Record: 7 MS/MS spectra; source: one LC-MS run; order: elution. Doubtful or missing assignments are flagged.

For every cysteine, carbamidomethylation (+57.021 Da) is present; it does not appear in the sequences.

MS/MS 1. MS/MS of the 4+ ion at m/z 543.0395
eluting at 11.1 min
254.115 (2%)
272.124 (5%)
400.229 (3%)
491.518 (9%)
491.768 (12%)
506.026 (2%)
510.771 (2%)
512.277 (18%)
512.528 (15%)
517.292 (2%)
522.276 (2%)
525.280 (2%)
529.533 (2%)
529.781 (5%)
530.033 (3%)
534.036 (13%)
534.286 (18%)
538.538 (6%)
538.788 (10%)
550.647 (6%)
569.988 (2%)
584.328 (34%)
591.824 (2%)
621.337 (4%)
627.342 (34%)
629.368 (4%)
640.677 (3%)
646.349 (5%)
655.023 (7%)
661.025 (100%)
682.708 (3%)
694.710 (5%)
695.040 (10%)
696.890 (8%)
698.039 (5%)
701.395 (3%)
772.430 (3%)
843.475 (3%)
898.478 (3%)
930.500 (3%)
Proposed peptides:
1) STTETTRPLGARPATGTAPQR (0.90)
Modified residues: none
Intensity explained: 60%
Identified fragments:
254.115 (2%) <none>
272.124 (5%) <b3-H2O>
400.229 (3%) <y3>
491.518 (9%) <none>
491.768 (12%) <none>
506.026 (2%) <none>
510.771 (2%) <none>
512.277 (18%) <none>
512.528 (15%) <none>
517.292 (2%) <none>
522.276 (2%) <none>
525.280 (2%) <none>
529.533 (2%) <none>
529.781 (5%) <none>
530.033 (3%) <none>
534.036 (13%) <none>
534.286 (18%) <none>
538.538 (6%) <precursor-H2O^4>
538.788 (10%) <precursor-NH3^4>
550.647 (6%) <y16^3>
569.988 (2%) <none>
584.328 (34%) <y17^3>
591.824 (2%) <y12^2>
621.337 (4%) <none>
627.342 (34%) <y18^3>
629.368 (4%) <none>
640.677 (3%) <none>
646.349 (5%) <none>
655.023 (7%) <none>
661.025 (100%) <y19^3>
682.708 (3%) <none>
694.710 (5%) <y20^3>
695.040 (10%) <y20^3 M+1>
696.890 (8%) <y14^2>
698.039 (5%) <none>
701.395 (3%) <none>
772.430 (3%) <none>
843.475 (3%) <none>
898.478 (3%) <y9>
930.500 (3%) <none>

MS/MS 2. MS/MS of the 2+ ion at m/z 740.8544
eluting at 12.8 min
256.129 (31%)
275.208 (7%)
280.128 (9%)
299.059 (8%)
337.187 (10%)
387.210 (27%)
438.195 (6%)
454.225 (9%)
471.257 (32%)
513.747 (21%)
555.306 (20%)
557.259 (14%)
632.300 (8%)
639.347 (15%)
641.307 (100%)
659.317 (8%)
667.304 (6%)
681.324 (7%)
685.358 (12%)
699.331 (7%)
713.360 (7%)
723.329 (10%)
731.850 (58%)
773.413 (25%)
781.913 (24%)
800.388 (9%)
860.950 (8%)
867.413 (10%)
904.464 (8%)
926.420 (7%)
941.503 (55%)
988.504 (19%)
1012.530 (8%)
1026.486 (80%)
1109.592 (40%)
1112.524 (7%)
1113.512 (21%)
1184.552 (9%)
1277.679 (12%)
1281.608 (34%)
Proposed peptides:
1) QAPASPEDEGGPAVR (0.90)
Modified residues: none
Intensity explained: 52%
Identified fragments:
256.129 (31%) <internal PAS>
275.208 (7%) <none>
280.128 (9%) <b3-NH3>
299.059 (8%) <none>
337.187 (10%) <none>
387.210 (27%) <none>
438.195 (6%) <b5-NH3>
454.225 (9%) <none>
471.257 (32%) <none>
513.747 (21%) <y10^2>
555.306 (20%) <none>
557.259 (14%) <y11^2>
632.300 (8%) <y13-H2O^2>
639.347 (15%) <none>
641.307 (100%) <y13^2>
659.317 (8%) <none>
667.304 (6%) <none>
681.324 (7%) <b7>
685.358 (12%) <y7>
699.331 (7%) <none>
713.360 (7%) <none>
723.329 (10%) <none>
731.850 (58%) <precursor-H2O^2>
773.413 (25%) <none>
781.913 (24%) <none>
800.388 (9%) <y8>
860.950 (8%) <none>
867.413 (10%) <none>
904.464 (8%) <none>
926.420 (7%) <none>
941.503 (55%) <none>
988.504 (19%) <none>
1012.530 (8%) <none>
1026.486 (80%) <y10>
1109.592 (40%) <none>
1112.524 (7%) <none>
1113.512 (21%) <y11>
1184.552 (9%) <y12>
1277.679 (12%) <none>
1281.608 (34%) <y13>

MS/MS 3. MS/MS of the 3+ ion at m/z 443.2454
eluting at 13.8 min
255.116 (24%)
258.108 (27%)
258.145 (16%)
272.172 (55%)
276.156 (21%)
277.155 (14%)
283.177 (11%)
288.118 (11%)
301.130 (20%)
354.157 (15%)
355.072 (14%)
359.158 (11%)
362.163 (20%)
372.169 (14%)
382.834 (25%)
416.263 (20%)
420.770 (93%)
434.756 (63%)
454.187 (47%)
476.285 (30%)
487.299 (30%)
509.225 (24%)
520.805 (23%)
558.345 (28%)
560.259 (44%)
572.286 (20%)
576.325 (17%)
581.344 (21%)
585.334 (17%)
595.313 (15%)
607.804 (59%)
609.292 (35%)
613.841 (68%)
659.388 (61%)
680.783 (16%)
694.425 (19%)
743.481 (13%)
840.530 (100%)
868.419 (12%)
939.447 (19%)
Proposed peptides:
1) TGEAEPGKANLLK (0.99)
Modified residues: none
Intensity explained: 37%
Identified fragments:
255.116 (24%) <none>
258.108 (27%) <internal GEA>
258.145 (16%) <none>
272.172 (55%) <none>
276.156 (21%) <none>
277.155 (14%) <none>
283.177 (11%) <internal PGK>
288.118 (11%) <b3>
301.130 (20%) <none>
354.157 (15%) <none>
355.072 (14%) <none>
359.158 (11%) <b4>
362.163 (20%) <none>
372.169 (14%) <none>
382.834 (25%) <none>
416.263 (20%) <none>
420.770 (93%) <y8^2>
434.756 (63%) <none>
454.187 (47%) <none>
476.285 (30%) <y9-H2O^2>
487.299 (30%) <none>
509.225 (24%) <none>
520.805 (23%) <y10^2>
558.345 (28%) <none>
560.259 (44%) <none>
572.286 (20%) <none>
576.325 (17%) <y11-H2O^2>
581.344 (21%) <internal PGKANL>
585.334 (17%) <y11^2>
595.313 (15%) <none>
607.804 (59%) <none>
609.292 (35%) <none>
613.841 (68%) <y12^2>
659.388 (61%) <none>
680.783 (16%) <none>
694.425 (19%) <none>
743.481 (13%) <y7>
840.530 (100%) <y8>
868.419 (12%) <none>
939.447 (19%) <none>

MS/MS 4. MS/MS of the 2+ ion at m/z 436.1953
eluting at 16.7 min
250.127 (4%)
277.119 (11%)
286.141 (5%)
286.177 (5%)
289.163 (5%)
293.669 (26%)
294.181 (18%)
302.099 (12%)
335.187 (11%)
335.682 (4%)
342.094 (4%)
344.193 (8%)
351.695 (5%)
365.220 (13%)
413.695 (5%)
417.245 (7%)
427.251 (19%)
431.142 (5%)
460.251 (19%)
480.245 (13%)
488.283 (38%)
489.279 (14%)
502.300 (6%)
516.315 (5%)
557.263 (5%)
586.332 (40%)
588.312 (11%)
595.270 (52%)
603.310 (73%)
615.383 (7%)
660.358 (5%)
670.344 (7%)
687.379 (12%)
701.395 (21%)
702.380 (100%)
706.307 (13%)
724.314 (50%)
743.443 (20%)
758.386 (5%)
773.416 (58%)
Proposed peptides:
1) FEDDAFK (0.99)
Modified residues: none
Intensity explained: 25%
Identified fragments:
250.127 (4%) <none>
277.119 (11%) <b2>
286.141 (5%) <none>
286.177 (5%) <none>
289.163 (5%) <none>
293.669 (26%) <none>
294.181 (18%) <y2>
302.099 (12%) <internal DDA>
335.187 (11%) <none>
335.682 (4%) <none>
342.094 (4%) <none>
344.193 (8%) <none>
351.695 (5%) <none>
365.220 (13%) <y3>
413.695 (5%) <none>
417.245 (7%) <none>
427.251 (19%) <none>
431.142 (5%) <internal EDDA>
460.251 (19%) <none>
480.245 (13%) <y4>
488.283 (38%) <none>
489.279 (14%) <none>
502.300 (6%) <none>
516.315 (5%) <none>
557.263 (5%) <none>
586.332 (40%) <none>
588.312 (11%) <none>
595.270 (52%) <y5>
603.310 (73%) <none>
615.383 (7%) <none>
660.358 (5%) <none>
670.344 (7%) <none>
687.379 (12%) <none>
701.395 (21%) <none>
702.380 (100%) <none>
706.307 (13%) <y6-H2O>
724.314 (50%) <y6>
743.443 (20%) <none>
758.386 (5%) <none>
773.416 (58%) <none>
Further peaks fit a co-eluting peptide: VAVDALER/2 at m/z 436.75, with 417.25 [y3]; 488.28 [y4]; 603.31 [y5]; 702.38 [y6]; 773.42 [y7]

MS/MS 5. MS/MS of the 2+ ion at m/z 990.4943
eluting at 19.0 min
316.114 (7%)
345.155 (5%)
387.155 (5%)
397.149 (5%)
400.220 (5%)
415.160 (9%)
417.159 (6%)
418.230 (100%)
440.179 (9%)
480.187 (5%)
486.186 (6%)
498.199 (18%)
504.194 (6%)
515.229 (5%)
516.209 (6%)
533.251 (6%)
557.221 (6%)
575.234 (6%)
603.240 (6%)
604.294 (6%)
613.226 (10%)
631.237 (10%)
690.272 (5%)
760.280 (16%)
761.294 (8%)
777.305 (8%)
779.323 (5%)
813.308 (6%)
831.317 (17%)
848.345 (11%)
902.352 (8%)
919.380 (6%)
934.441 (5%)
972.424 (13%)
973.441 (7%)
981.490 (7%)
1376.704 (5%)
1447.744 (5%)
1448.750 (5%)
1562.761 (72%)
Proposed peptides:
1) FAQASSEGRPVFVADPSSK (0.60)
2) something unlisted (0.40)
Identified fragments:
316.114 (7%) <none>
345.155 (5%) <none>
387.155 (5%) <none>
397.149 (5%) <none>
400.220 (5%) <y4-H2O>
415.160 (9%) <none>
417.159 (6%) <none>
418.230 (100%) <y4>
440.179 (9%) <none>
480.187 (5%) <none>
486.186 (6%) <none>
498.199 (18%) <none>
504.194 (6%) <none>
515.229 (5%) <none>
516.209 (6%) <none>
533.251 (6%) <y5>
557.221 (6%) <none>
575.234 (6%) <none>
603.240 (6%) <none>
604.294 (6%) <y6>
613.226 (10%) <none>
631.237 (10%) <none>
690.272 (5%) <none>
760.280 (16%) <none>
761.294 (8%) <none>
777.305 (8%) <none>
779.323 (5%) <none>
813.308 (6%) <none>
831.317 (17%) <none>
848.345 (11%) <none>
902.352 (8%) <none>
919.380 (6%) <none>
934.441 (5%) <b9>
972.424 (13%) <none>
973.441 (7%) <none>
981.490 (7%) <precursor-H2O^2>
1376.704 (5%) <b13>
1447.744 (5%) <b14>
1448.750 (5%) <b14 M+1>
1562.761 (72%) <b15>

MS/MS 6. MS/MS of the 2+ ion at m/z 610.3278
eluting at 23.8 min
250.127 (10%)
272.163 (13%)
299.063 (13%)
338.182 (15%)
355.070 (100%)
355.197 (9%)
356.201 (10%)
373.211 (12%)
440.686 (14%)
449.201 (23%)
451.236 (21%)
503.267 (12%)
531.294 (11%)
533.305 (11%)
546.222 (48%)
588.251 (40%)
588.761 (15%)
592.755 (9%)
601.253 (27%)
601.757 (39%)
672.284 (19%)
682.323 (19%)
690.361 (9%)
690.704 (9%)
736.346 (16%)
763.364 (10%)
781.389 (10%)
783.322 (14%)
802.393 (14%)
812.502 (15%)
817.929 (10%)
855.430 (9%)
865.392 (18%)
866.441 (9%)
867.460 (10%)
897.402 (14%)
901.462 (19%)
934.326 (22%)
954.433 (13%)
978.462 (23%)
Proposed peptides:
1) LKIEPWDYR (0.90)
Modified residues: none
Intensity explained: 10%
Identified fragments:
250.127 (10%) <none>
272.163 (13%) <none>
299.063 (13%) <none>
338.182 (15%) <y2>
355.070 (100%) <none>
355.197 (9%) <none>
356.201 (10%) <none>
373.211 (12%) <none>
440.686 (14%) <none>
449.201 (23%) <none>
451.236 (21%) <none>
503.267 (12%) <none>
531.294 (11%) <none>
533.305 (11%) <none>
546.222 (48%) <none>
588.251 (40%) <none>
588.761 (15%) <none>
592.755 (9%) <none>
601.253 (27%) <none>
601.757 (39%) <none>
672.284 (19%) <none>
682.323 (19%) <none>
690.361 (9%) <none>
690.704 (9%) <none>
736.346 (16%) <y5>
763.364 (10%) <none>
781.389 (10%) <none>
783.322 (14%) <none>
802.393 (14%) <none>
812.502 (15%) <none>
817.929 (10%) <none>
855.430 (9%) <none>
865.392 (18%) <y6>
866.441 (9%) <none>
867.460 (10%) <none>
897.402 (14%) <none>
901.462 (19%) <none>
934.326 (22%) <none>
954.433 (13%) <none>
978.462 (23%) <y7>

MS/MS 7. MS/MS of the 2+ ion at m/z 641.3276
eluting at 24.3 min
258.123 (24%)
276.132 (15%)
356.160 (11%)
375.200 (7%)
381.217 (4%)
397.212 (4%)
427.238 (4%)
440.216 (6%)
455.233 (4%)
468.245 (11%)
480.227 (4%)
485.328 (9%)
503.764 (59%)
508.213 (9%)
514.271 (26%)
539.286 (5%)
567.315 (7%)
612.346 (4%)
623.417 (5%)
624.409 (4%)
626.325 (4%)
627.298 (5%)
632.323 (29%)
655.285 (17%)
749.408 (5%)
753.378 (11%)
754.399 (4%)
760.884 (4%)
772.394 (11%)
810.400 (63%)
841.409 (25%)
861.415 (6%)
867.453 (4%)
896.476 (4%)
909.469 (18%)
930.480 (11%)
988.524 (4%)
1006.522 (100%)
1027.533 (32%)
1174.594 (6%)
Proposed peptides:
1) QFPVGGEVSFSK (0.99)
Modified residues: none
Intensity explained: 63%
Identified fragments:
258.123 (24%) <b2-H2O>
276.132 (15%) <b2>
356.160 (11%) <b3-NH3>
375.200 (7%) <none>
381.217 (4%) <y3>
397.212 (4%) <none>
427.238 (4%) <none>
440.216 (6%) <internal PVGGE>
455.233 (4%) <y9^2>
468.245 (11%) <y4>
480.227 (4%) <none>
485.328 (9%) <none>
503.764 (59%) <y10^2>
508.213 (9%) <none>
514.271 (26%) <none>
539.286 (5%) <internal PVGGEV>
567.315 (7%) <y5>
612.346 (4%) <none>
623.417 (5%) <none>
624.409 (4%) <none>
626.325 (4%) <none>
627.298 (5%) <none>
632.323 (29%) <precursor-H2O^2>
655.285 (17%) <none>
749.408 (5%) <none>
753.378 (11%) <y7>
754.399 (4%) <none>
760.884 (4%) <none>
772.394 (11%) <none>
810.400 (63%) <y8>
841.409 (25%) <none>
861.415 (6%) <none>
867.453 (4%) <none>
896.476 (4%) <none>
909.469 (18%) <y9>
930.480 (11%) <none>
988.524 (4%) <none>
1006.522 (100%) <y10>
1027.533 (32%) <none>
1174.594 (6%) <none>

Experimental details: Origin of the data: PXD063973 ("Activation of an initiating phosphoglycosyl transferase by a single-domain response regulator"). Biological source: Myxococcus xanthus DK 1622. Cells grown exponentially in 1% CTT broth; whole-cell SLS lysis, trypsin digest and DIA, or biotin labelling, streptavidin pull-down and on-bead digest with DDA; nanoLC C18, Orbitrap Exploris 480, HCD. The protease used was trypsin. For these measurements the instrument was Orbitrap Exploris 480 and fragmentation was done by HCD.